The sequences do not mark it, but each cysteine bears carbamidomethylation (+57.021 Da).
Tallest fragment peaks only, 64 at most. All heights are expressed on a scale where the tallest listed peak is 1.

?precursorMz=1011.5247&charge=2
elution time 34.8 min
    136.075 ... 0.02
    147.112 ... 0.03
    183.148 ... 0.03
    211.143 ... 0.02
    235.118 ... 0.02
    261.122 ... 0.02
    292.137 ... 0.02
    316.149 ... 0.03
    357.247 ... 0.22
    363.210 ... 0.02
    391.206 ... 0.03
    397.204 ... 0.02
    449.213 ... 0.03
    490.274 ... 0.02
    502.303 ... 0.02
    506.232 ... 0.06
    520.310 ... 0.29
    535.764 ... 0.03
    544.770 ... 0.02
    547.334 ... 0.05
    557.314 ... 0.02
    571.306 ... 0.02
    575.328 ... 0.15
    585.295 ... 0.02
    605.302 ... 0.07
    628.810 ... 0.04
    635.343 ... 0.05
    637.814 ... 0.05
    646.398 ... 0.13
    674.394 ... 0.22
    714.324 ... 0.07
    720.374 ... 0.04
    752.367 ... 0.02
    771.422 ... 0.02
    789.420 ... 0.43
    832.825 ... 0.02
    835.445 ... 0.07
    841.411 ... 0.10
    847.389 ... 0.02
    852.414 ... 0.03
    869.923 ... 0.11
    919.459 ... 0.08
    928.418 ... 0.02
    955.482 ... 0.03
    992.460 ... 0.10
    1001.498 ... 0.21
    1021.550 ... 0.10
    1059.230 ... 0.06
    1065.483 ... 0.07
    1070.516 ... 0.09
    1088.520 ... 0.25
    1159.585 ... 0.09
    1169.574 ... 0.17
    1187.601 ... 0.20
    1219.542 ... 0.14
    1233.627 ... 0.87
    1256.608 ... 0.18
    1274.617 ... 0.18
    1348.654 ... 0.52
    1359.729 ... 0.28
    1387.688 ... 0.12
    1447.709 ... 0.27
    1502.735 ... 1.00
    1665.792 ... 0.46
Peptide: LAVGPHVDPDSVSLDYPIK, probability 99%
PTMs: none
Elemental formula: C92H144N22O29
Explained intensity: 85%
Bond coverage: 14 of 18
Protein match: Fructose-bisphosphatase (PPAR00522_LOCUS13262, A0A7S0V5S2)
Residues: 99-117
Precursor neutral mass: 2021.035 Da
Order not fixed by the main ion series: L1-A2, P5-H6, P9-D10, P17-I18
Ion assignments: imm Y at 136.075 | y1 at 147.112 | internal-PI-CO at 183.148 | internal-PI at 211.143 | internal-PH at 235.118 | internal-YP at 261.122 | internal-GPH at 292.137 | internal-SLD at 316.149 | y3 at 357.247 | internal-VGPH at 391.206 | internal-PHVD at 449.213 | y4-H2O at 502.303 | y4 at 520.310 | b11-H2O++ at 535.764 | b11++ at 544.770 | a6 at 547.334 | b6-H2O at 557.314 | b6 at 575.328 | b12-H2O++ at 585.295 | b13-H2O++ at 628.810 | y5 at 635.343 | b13++ at 637.814 | a7 at 646.398 | b7 at 674.394 | b8-H2O at 771.422 | b8 at 789.420 | y7 at 835.445 | y15++ at 841.411 | y16++ at 869.923 | y17++ at 919.459 | b10 at 1001.498 | y9 at 1021.550 | b11-H2O at 1070.516 | b11 at 1088.520 | b12-H2O at 1169.574 | b12 at 1187.601 | y11 at 1233.627 | b13-H2O at 1256.608 | b13 at 1274.617 | y12 at 1348.654 | b14 at 1387.688 | y13 at 1447.709 | b15 at 1502.735 | b16 at 1665.792

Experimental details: The material is from Polytomella sp. SAG 198.80. Experimental condition: strain: SAG 198.80; material: cells; medium: HAP medium with acetate (1 gC/L); time: exponential growth phase. The peptides result from digestion with trypsin. Spectra from Q Exactive HF.